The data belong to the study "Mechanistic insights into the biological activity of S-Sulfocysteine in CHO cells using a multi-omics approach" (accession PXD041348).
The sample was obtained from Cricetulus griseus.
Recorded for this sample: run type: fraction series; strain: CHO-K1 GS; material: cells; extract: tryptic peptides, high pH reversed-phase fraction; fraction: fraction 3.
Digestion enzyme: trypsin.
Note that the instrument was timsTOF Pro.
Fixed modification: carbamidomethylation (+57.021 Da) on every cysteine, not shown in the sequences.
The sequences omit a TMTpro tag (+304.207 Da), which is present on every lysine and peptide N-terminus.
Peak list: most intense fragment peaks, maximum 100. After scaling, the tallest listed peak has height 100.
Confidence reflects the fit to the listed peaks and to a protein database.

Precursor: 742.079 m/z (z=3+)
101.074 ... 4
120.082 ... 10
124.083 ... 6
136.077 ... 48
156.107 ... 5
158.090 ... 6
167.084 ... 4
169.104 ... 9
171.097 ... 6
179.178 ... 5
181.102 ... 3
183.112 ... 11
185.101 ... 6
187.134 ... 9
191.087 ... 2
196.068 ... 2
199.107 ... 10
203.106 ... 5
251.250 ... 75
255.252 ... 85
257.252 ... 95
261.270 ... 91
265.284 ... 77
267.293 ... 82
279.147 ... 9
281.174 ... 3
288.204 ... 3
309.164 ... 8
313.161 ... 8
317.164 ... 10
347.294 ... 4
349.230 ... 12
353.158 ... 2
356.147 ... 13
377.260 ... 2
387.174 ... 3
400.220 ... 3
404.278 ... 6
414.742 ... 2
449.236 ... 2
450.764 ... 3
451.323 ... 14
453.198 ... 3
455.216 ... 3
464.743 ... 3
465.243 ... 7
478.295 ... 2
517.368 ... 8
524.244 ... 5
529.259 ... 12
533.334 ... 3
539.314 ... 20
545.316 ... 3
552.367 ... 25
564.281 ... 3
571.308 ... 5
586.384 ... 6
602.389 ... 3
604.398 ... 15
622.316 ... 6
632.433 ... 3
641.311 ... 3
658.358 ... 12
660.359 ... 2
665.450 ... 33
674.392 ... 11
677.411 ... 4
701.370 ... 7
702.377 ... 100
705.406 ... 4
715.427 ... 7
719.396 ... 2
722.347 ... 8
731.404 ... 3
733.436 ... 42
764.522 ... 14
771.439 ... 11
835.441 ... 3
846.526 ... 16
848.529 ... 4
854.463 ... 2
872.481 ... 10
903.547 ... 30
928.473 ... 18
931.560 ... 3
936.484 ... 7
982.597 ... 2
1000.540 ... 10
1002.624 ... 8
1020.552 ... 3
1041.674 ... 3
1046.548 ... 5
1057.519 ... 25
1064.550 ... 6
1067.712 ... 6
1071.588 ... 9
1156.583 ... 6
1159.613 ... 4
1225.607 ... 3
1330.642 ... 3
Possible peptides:
  VLSELGVSAQTLSAM[Oxidation]EIR | highly likely, 90%
Mods: oxidation on M15
Monoisotopic mass: 2223.2105 Da
Share of listed intensity explained: 16%
Bond coverage: 13 of 17
From protein: Isoleucine--tRNA ligase, mitochondrial (Iars2, A0A8C2MXZ6)
Residues: 164-181
Order taken from the database: S8-A9, S13-A14, M15-E16, I17-R18
Assigned peaks:
b4 733.436
b6 903.547
b5 846.526
b3 604.398
y7-CH4SO 771.439
y9-CH4SO 1000.540
y8-CH4SO 872.481
y6 722.347
b7 1002.624
b2 517.368
b4-H2O 715.427
y8 936.484
b3-H2O 586.384
y9 1064.550
y1-NH3 158.090
b1 404.278
y9-H2O 1046.548
y7 835.441
y4 564.281
y3-NH3 400.220
y2 288.204
Apparently also in the isolation window: SFYPEEVSSMVLTK [z=3] - y1 451.323, b2 539.314, y2 552.367, y3 665.450, b3 702.377, y4 764.522, b5 928.473, y6 982.597, b6 1057.519, b7 1156.583, b9 1330.642